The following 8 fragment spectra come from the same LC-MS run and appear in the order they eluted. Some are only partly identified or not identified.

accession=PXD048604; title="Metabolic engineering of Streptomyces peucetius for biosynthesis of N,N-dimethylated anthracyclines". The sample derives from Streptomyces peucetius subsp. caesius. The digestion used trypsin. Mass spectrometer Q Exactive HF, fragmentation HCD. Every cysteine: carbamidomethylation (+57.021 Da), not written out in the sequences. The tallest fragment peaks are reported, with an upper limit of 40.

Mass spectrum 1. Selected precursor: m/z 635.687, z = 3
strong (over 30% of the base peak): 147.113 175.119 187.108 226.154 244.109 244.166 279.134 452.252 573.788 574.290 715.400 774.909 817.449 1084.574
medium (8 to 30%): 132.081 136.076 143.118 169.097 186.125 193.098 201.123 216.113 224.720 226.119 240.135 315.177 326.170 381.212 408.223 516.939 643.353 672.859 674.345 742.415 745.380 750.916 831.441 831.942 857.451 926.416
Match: GTRPLQETRPAHFGLPK 90%
Explained peaks:
147.113  y1
244.166  y2
315.177  b3
672.859  b12²⁺
774.909  b14²⁺
831.441  b15²⁺
226.154  y2-H2O
831.942  b15²⁺ 13C

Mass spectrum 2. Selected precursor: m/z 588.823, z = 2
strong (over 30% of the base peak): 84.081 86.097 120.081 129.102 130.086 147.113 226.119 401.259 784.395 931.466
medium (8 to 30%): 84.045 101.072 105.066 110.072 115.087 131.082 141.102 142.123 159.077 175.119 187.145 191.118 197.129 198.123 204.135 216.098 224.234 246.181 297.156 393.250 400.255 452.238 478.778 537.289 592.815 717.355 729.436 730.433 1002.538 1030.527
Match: SAGTRVPDFVK 99%
Explained peaks:
147.113  y1
246.181  y2
393.250  y3
159.077  b2
216.098  b3
784.395  b8
931.466  b9
1030.527  b10
129.102  y1-H2O
130.086  y1-NH3
131.082  a2
1002.538  a10
197.129  internal VP
84.081  imm. K-NH3
120.081  imm. F

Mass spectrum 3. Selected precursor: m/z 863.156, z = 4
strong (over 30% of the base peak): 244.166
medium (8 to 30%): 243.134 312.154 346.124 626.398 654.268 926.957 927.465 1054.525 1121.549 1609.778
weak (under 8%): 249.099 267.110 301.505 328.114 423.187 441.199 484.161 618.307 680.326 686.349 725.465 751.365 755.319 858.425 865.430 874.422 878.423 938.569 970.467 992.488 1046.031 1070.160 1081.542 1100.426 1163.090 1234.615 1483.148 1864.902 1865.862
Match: ELSEETGLCAHDPASPGAAGGAHLEQLATYGDPK 90%
Explained peaks:
244.166  y2
680.326  y6
751.365  y7
992.488  y9
1121.549  y10
1234.615  y11
686.349  y12²⁺
878.423  y18²⁺
926.957  y19²⁺
618.307  y19³⁺
970.467  y20²⁺
1054.525  y22²⁺
243.134  b2
1609.778  y16-H2O
1046.031  y22-NH3²⁺
312.154  b3-H2O
441.199  b4-H2O
328.114  internal SEE-H2O
346.124  internal SEE
484.161  internal CAHD
927.465  y19²⁺ 13C

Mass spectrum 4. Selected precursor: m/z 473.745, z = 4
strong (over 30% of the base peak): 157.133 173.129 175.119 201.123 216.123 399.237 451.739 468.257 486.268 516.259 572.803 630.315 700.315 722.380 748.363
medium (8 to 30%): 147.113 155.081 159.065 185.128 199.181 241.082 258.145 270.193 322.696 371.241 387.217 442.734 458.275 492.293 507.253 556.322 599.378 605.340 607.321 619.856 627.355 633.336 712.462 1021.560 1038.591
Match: RLESFDLEEEAERLR 99%
Explained peaks:
175.119  y1
322.696  y5²⁺
387.217  y6²⁺
451.739  y7²⁺
516.259  y8²⁺
572.803  y9²⁺
630.315  y10²⁺
270.193  b2
399.237  b3
486.268  b4
633.336  b5
748.363  b6
556.322  y4-NH3
627.355  y5-NH3
442.734  y7-H2O²⁺
507.253  y8-H2O²⁺
468.257  b4-H2O
371.241  a3
458.275  a4
605.340  a5

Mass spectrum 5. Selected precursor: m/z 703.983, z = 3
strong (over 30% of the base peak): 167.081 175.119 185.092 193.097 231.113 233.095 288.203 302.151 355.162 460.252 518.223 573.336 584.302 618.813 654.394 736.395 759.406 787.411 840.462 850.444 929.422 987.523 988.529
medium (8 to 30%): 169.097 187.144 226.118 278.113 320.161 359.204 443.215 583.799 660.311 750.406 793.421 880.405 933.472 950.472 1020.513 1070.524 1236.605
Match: EMPAGEYFTSM[Oxidation]GGYLTSRP 65% / EM[Oxidation]PAGEYFTSMGGYLTSRP 25%
Explained peaks (top candidate):
359.204  y3
460.252  y4
573.336  y5
736.395  y6
793.421  y7
850.444  y8
1020.513  y10-CH4SO
233.095  a2
226.118  internal PAG
278.113  internal GGY
355.162  internal PAGE
518.223  internal PAGEY
Likely interfering peptide: RIDMLSAYETTGELPPIPAHHPQQD, charge 4, m/z 704.85; its peaks: b7 787.411, y8 929.422, b8 950.472, y11 1236.605

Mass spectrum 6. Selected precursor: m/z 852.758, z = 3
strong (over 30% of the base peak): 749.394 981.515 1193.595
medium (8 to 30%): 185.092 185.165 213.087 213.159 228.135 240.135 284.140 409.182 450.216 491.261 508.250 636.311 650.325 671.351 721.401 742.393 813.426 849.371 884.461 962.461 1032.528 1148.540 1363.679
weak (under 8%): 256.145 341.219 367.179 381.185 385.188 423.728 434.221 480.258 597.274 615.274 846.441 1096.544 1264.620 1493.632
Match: VDGHVGALPWTTEPDPAAAYAVYR 99%
Explained peaks:
671.351  y5
742.393  y6
813.426  y7
884.461  y8
981.515  y9
491.261  y9²⁺
1096.544  y10
1193.595  y11
409.182  b4
508.250  b5
636.311  b7
749.394  b8
846.441  b9
423.728  b9²⁺
1032.528  b10
434.221  y8-NH3²⁺
381.185  a4
480.258  a5
721.401  a8
185.092  internal PD-CO
213.087  internal PD
228.135  internal VGA
240.135  internal PAA
256.145  internal PW-CO
284.140  internal PW
341.219  internal VGAL
367.179  internal PWT-H2O
385.188  internal PWT
615.274  internal PWTTE

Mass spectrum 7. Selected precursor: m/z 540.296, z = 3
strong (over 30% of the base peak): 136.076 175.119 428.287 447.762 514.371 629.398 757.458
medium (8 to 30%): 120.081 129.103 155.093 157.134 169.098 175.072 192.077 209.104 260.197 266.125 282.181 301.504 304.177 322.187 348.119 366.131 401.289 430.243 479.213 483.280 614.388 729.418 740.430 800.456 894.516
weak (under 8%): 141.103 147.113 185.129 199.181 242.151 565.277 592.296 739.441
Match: DSYLLQVADSVPALK 99%
Explained peaks:
147.113  y1
260.197  y2
428.287  y4
614.388  y6
729.418  y7
800.456  y8
366.131  b3
479.213  b4
592.296  b5
129.103  y1-H2O
348.119  b3-H2O
175.072  a2
282.181  internal PAL
136.076  imm. Y

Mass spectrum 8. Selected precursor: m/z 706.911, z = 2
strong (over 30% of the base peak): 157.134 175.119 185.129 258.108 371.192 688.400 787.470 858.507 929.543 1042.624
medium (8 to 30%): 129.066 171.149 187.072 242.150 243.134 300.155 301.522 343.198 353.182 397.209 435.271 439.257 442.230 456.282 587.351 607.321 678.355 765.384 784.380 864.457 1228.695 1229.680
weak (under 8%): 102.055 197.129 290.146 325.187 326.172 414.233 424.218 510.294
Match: LAGELAAVTALLDR 99%
Explained peaks:
175.119  y1
290.146  y2
587.351  y5
688.400  y6
787.470  y7
858.507  y8
929.543  y9
1042.624  y10
1228.695  y12
185.129  b2
242.150  b3
371.192  b4
353.182  b4-H2O
157.134  a2
343.198  a4
129.066  internal AG
187.072  internal GE
243.134  internal EL
258.108  internal AGE
300.155  internal GEL
102.055  imm. E
Likely interfering peptide: VVDGAGNAVLEQVVSAGDIFR, charge 3, m/z 706.04; its peaks: y3 435.271, b5 442.230, y5 607.321, y6 678.355, y7 765.384, y8 864.457